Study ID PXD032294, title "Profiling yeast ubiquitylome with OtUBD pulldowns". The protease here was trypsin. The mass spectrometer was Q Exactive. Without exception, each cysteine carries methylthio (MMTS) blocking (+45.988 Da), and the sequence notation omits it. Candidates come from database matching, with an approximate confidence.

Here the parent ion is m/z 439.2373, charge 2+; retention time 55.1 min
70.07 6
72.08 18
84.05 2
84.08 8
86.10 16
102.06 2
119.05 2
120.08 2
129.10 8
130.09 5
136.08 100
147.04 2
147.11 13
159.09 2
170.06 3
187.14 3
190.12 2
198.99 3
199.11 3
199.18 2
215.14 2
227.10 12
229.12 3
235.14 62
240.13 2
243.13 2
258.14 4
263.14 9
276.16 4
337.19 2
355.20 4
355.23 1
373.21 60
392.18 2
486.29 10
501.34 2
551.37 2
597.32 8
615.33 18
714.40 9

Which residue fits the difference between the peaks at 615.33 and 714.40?
The residue matching the gap of 99.07 is valine (V), residue mass 99.07.

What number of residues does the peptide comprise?
7 residues in total.

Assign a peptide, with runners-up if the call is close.
1. YVELPEK, probability 99%

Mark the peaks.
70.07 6 P immonium
72.08 18 V immonium
84.05 2 E-18 immonium
84.08 8 K-17 immonium
86.10 16 L/I immonium
102.06 2 E immonium
119.05 2 unassigned
120.08 2 unassigned
129.10 8 y(1)-18
130.09 5 y(1)-17
136.08 100 Y immonium
147.04 2 unassigned
147.11 13 y(1)
159.09 2 unassigned
170.06 3 unassigned
187.14 3 unassigned
190.12 2 unassigned
198.99 3 unassigned
199.11 3 int(PE-28)
199.18 2 unassigned
215.14 2 int(EL-28)
227.10 12 int(PE)
229.12 3 int(VE)
235.14 62 a(2)
240.13 2 unassigned
243.13 2 int(EL)
258.14 4 y(2)-18
263.14 9 b(2)
276.16 4 y(2)
337.19 2 unassigned
355.20 4 y(3)-18
355.23 1 unassigned
373.21 60 y(3)
392.18 2 b(3)
486.29 10 y(4)
501.34 2 unassigned
551.37 2 unassigned
597.32 8 y(5)-18
615.33 18 y(5)
714.40 9 y(6)

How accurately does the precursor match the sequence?
The error is +0.9 ppm, given a calculated m/z of 439.2369.